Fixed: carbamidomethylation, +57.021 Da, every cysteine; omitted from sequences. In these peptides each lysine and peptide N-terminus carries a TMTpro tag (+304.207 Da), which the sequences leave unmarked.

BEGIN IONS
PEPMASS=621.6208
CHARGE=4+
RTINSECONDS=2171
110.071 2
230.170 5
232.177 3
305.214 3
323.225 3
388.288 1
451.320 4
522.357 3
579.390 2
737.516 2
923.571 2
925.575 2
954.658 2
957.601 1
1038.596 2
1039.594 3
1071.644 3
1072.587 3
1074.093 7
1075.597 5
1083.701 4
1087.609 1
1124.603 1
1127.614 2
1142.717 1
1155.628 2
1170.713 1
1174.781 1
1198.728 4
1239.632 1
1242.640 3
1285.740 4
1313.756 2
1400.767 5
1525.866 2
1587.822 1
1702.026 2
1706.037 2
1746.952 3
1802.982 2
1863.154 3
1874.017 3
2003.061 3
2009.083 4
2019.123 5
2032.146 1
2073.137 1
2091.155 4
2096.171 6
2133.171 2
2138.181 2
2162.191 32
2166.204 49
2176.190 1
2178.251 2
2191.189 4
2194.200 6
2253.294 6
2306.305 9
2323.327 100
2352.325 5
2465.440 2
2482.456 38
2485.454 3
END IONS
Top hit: KGYNVN(deam)DEKAK
Confidence: 90%
Modified residues: deamidation on N6 | Chemical formula: C86[13C]28H187N19[15N]8O32 | Calculated monoisotopic mass: 2482.4538 Da | Matched intensity: 11% | Species: Rattus norvegicus | Neutral mass: 2482.454 Da
Explained peaks: {"whole tag": 305.21, "y1": 451.32, "y2": 522.36, "b1": 737.52, "y3": 954.66, "b3": 957.60, "b4": 1071.64, "y4": 1083.70, "a5": 1142.72, "b5": 1170.71, "y5": 1198.73, "b6": 1285.74, "y6": 1313.76, "b7": 1400.77, "y10": 1746.95}

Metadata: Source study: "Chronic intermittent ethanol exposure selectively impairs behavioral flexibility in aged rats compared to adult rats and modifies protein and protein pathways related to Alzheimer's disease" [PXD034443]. Sample origin: Rattus norvegicus. The sample: material: hippocampus; time: aged (70 weeks old at start); tmt mix: ethanol gavage and water gavage rats; fraction: 9. enzyme=trypsin. The data come from Q Exactive HF.